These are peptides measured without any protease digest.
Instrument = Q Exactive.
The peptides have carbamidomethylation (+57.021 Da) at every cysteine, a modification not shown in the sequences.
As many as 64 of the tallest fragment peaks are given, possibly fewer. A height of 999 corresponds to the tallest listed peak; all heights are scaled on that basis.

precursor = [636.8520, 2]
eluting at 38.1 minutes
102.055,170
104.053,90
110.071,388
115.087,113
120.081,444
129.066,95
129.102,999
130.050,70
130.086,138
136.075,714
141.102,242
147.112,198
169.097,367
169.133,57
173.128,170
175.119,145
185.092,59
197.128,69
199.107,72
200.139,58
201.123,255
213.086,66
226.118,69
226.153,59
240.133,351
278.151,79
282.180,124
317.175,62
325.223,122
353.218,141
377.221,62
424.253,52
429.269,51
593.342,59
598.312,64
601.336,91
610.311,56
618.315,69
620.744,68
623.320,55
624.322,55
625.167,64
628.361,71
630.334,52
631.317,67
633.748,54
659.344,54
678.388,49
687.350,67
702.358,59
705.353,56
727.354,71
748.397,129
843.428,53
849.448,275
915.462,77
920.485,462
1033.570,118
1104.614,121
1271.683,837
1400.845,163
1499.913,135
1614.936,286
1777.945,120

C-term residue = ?
Lysine, written K.

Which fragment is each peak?
y1 = 147.112, y2 = 278.151, y3 = 377.221, y7 = 748.397, y8 = 849.448, y9 = 920.485, y10 = 1033.570, y11 = 1104.614, y12(2+) = 601.336, b2 = 169.097, b3 = 240.133, b4 = 353.218, b5 = 424.253, y1-18 = 129.102, y1-17 = 130.086, a2 = 141.102, a4 = 325.223, int(PAL) = 282.180, imm. M = 104.053

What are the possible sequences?
APALATGNTVVMK - 99%

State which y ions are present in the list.
y1, y2, y3, y7, y8, y9, y10, y11 and y12.

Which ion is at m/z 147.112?
The peak at m/z 147.112 is assigned to y1, which represents the last residue (K), charge 1+.